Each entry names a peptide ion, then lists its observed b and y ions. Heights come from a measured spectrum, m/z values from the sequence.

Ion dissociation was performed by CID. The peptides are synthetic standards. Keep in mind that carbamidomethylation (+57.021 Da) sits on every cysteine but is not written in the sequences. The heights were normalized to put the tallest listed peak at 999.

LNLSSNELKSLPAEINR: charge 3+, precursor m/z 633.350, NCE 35
1. (699.38, 999) "y6"
2. (600.34, 350) "b11^2"
3. (350.19, 180) "y6^2"
4. (779.42, 130) "y14^2"
5. (835.96, 80) "y15^2"
6. (531.29, 60) "y4"
7. (602.33, 60) "y5"
8. (758.37, 60) "b7"
9. (1199.66, 60) "b11"
10. (228.13, 40) "b2"
11. (341.22, 40) "b3"
12. (406.73, 40) "y7^2"
13. (543.79, 40) "b10^2"
14. (735.90, 40) "y13^2"
15. (899.49, 40) "y8"
16. (402.25, 30) "y3"
17. (428.25, 30) "b4"
18. (515.28, 30) "b5"
19. (805.44, 30) "b15^2"
20. (289.16, 20) "y2"
21. (570.84, 20) "y10^2"
22. (692.38, 20) "y12^2"
23. (748.90, 20) "b14^2"
24. (892.98, 20) "y16^2"
25. (1086.58, 20) "b10"
26. (201.63, 10) "y3^2"
27. (450.25, 10) "y8^2"
28. (500.28, 10) "b9^2"
29. (514.30, 10) "y9^2"
30. (648.86, 10) "b12^2"
31. (684.38, 10) "b13^2"
32. (999.55, 10) "b9"

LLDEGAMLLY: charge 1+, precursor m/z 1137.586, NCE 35
1. (956.51, 999) "b9"
2. (843.43, 789) "b8"
3. (730.34, 280) "b7"
4. (599.30, 120) "b6"
5. (911.42, 80) "y8"
6. (667.35, 60) "y6"
7. (471.24, 20) "b4"
8. (539.29, 20) "y4"
9. (796.39, 20) "y7"

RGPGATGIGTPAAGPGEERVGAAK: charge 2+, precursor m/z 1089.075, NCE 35
1. (1016.02, 999) "b23^2"
2. (1447.73, 899) "b17"
3. (1070.56, 579) "y11"
4. (730.42, 539) "y7"
5. (1576.77, 370) "b18"
6. (866.94, 310) "b19^2"
7. (601.38, 280) "y6"
8. (1309.69, 280) "y14"
9. (1164.61, 240) "b14"
10. (868.46, 190) "b10"
11. (1036.55, 180) "b12"
12. (1107.59, 160) "b13"
13. (1013.54, 150) "y10"
14. (980.50, 120) "b22^2"
15. (1467.76, 90) "y16"
16. (710.39, 80) "b8"
17. (982.51, 80) "y22^2"
18. (1141.60, 70) "y12"
19. (439.24, 60) "b5"
20. (869.96, 60) "y19^2"
21. (1318.69, 60) "b16"
22. (1580.84, 60) "y17"
23. (1011.02, 50) "y23^2"
24. (540.29, 40) "b6"
25. (597.31, 40) "b7"
26. (859.46, 40) "y8"
27. (916.48, 40) "y9"
28. (944.98, 40) "b21^2"
29. (1637.86, 40) "y18"
30. (445.28, 30) "y5"
31. (705.87, 30) "y15^2"
32. (767.42, 30) "b9"
33. (965.52, 30) "b11"
34. (1410.73, 30) "y15"
35. (1738.91, 30) "y19"
36. (346.21, 20) "y4"
37. (571.30, 20) "y12^2"
38. (788.89, 20) "b18^2"
39. (819.43, 20) "y18^2"
40. (905.48, 20) "y20^2"
41. (1212.63, 20) "y13"
42. (1964.02, 20) "y22"
43. (368.20, 10) "b4"
44. (734.38, 10) "y16^2"
45. (1809.95, 10) "y20"

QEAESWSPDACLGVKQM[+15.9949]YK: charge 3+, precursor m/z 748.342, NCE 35
1. (893.42, 999) "y15^2"
2. (713.37, 906) "y5"
3. (849.90, 690) "y14^2"
4. (756.86, 577) "y13^2"
5. (993.46, 546) "y17^2"
6. (957.94, 268) "y16^2"
7. (607.31, 155) "y10^2"
8. (869.45, 72) "y7"
9. (731.30, 41) "b6"
10. (982.54, 41) "y8"
11. (258.11, 31) "b2"
12. (435.23, 31) "y7^2"
13. (458.19, 31) "b4"
14. (571.79, 31) "y9^2"
15. (585.27, 31) "y4"
16. (664.82, 31) "y11^2"
17. (812.43, 31) "y6"
18. (329.15, 21) "b3"
19. (491.77, 21) "y8^2"
20. (545.22, 21) "b5"
21. (818.33, 21) "b7"
22. (1512.72, 21) "y13"
23. (310.18, 10) "y2"
24. (1048.96, 10) "b18^2"

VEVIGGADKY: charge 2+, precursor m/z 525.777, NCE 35
1. (869.47, 999) "b9"
2. (723.37, 679) "y7"
3. (411.72, 500) "y8^2"
4. (182.08, 360) "y1"
5. (229.12, 330) "b2"
6. (822.44, 330) "y8"
7. (435.24, 290) "b9^2"
8. (328.19, 230) "b3"
9. (741.38, 140) "b8"
10. (425.20, 30) "y3"
11. (498.29, 30) "b5"
12. (277.13, 10) "y5^2"

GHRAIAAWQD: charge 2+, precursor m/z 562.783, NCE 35
1. (496.26, 999) "b9^2"
2. (677.38, 310) "b7"
3. (863.46, 270) "b8"
4. (535.31, 240) "b5"
5. (432.24, 220) "b8^2"
6. (448.18, 190) "y3"
7. (606.35, 160) "b6"
8. (519.22, 110) "y4"
9. (262.10, 90) "y2"
10. (534.27, 80) "y9^2"
11. (590.26, 70) "y5"
12. (422.23, 40) "b4"
13. (351.19, 30) "b3"
14. (703.34, 30) "y6"
15. (930.48, 30) "y8"
16. (774.38, 10) "y7"